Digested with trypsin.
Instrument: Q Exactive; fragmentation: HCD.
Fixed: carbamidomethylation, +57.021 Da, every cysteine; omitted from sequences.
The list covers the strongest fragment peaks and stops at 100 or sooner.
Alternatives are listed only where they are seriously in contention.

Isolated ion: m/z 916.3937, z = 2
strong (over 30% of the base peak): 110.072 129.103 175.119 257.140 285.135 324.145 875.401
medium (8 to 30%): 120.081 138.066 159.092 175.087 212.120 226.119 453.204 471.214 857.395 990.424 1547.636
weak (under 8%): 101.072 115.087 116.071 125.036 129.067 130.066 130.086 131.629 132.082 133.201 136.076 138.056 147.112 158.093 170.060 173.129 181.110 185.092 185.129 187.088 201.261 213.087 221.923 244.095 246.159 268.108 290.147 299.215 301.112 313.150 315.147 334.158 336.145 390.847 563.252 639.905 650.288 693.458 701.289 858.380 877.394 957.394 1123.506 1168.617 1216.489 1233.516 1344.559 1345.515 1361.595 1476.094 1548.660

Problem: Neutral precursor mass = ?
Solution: The expression (m/z − 1.00728) × 2 evaluates to 1830.773 Da.

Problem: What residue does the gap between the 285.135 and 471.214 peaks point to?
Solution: Spacing 186.079 -> tryptophan (W), residue mass 186.079.

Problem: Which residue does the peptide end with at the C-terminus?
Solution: R, that is, arginine.

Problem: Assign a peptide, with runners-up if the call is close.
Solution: HFWQQDDPQSSWDR
Conf.: confident

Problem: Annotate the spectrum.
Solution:
* 101.072 = imm Q
* 110.072 = imm H
* 120.081 = imm F
* 158.093 = y1-17
* 159.092 = imm W
* 175.119 = y1
* 185.092 = internal DP-28
* 213.087 = internal DP
* 226.119 = internal PQ
* 244.095 = internal QD
* 257.140 = a2
* 285.135 = b2
* 290.147 = y2
* 313.150 = internal PQS
* 315.147 = internal WQ
* 334.158 = internal FW
* 453.204 = b3-18
* 471.214 = b3
* 563.252 = y4
* 650.288 = y5
* 701.289 = internal PQSSWD
* 857.395 = y7-18
* 858.380 = y7-17
* 875.401 = y7
* 957.394 = b7
* 990.424 = y8
* 1216.489 = y10-17
* 1233.516 = y10
* 1344.559 = y11-17
* 1361.595 = y11
* 1547.636 = y12

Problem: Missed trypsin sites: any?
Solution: No missed sites.

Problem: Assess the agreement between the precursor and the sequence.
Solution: Compared with the calculated m/z (916.3928), the error amounts to +1.0 ppm.